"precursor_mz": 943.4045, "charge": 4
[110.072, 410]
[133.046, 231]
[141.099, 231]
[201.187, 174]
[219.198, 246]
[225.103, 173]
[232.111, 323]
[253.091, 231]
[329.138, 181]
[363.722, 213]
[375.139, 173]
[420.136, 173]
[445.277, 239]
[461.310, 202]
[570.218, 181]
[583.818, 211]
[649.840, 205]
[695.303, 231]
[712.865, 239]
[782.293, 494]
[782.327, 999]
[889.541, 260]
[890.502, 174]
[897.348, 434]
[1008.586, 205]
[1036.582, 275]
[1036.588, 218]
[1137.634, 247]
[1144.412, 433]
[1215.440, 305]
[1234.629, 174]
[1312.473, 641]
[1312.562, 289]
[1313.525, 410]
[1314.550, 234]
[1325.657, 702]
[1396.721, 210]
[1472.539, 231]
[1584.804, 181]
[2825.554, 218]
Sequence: (+304.21)-RAPPYFEC(+57.02)VC(+57.02)VDTFDHC(+57.02)PASC(+57.02)N(+0.98)SC(+57.02)VC(+57.02)TR (highly likely)
Molecular formula: C149[13C]7H236N45[15N]O51S6 | Monoisotopic mass: 3769.5817 Da | Explained intensity: 41% | Bond coverage: 10 of 27 | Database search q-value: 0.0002 | Neutral mass: 3769.589 Da
Explained peaks:
782.33,y6
1325.66,b8
897.35,y7
1144.41,y9
110.07,imm(H)
1215.44,y10
712.87,b9++
695.30,y5
1472.54,y12
1036.59,b6
1008.59,a6
461.31,b1
420.14,internal C(+57.02)VC(+57.02)

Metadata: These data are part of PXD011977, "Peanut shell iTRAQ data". Sample organism: Arachis hypogaea. Experimental condition: run type: fraction series; material: shell; extract: high-pH reversed-phase peptide fraction; itraq channels: mixed treatment conditions. Enzymatic digestion was performed using trypsin. Acquired on TripleTOF 5600.